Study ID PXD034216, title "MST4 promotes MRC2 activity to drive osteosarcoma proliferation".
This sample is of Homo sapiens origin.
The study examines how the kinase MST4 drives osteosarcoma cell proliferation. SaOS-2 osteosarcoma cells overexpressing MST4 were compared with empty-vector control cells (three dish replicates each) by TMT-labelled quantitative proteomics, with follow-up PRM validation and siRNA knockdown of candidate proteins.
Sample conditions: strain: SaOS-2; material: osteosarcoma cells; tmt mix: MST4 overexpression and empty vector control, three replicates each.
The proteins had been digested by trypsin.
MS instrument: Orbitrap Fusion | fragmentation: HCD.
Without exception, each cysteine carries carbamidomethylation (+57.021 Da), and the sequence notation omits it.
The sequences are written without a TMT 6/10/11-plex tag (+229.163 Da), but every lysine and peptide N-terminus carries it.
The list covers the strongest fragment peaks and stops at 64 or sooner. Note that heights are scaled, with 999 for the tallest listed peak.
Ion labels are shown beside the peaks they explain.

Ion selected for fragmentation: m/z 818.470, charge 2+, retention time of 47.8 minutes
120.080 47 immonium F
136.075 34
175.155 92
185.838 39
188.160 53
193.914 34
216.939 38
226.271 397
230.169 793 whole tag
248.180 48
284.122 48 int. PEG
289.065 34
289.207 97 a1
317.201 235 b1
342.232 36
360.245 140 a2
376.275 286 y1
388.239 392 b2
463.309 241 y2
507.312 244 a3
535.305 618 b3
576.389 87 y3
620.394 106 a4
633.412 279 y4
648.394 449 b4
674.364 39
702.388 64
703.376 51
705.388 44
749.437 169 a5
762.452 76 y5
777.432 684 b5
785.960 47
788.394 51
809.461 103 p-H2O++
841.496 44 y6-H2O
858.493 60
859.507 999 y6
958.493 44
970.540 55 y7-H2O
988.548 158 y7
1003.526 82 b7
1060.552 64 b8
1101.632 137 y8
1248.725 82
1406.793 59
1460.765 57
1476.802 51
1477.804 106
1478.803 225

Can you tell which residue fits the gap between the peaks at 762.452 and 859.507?
The gap is 97.055, which matches proline (P), residue mass 97.053.

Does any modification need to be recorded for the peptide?
None to report.

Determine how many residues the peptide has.
11 amino acid residues.

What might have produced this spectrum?
- SAFLEPEGLSK (99%)

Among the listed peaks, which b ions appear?
b1, b2, b3, b4, b5, b7 and b8.

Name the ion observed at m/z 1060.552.
At m/z 1060.552: b8, corresponding to the first 8 residues (SAFLEPEG), charge 1+.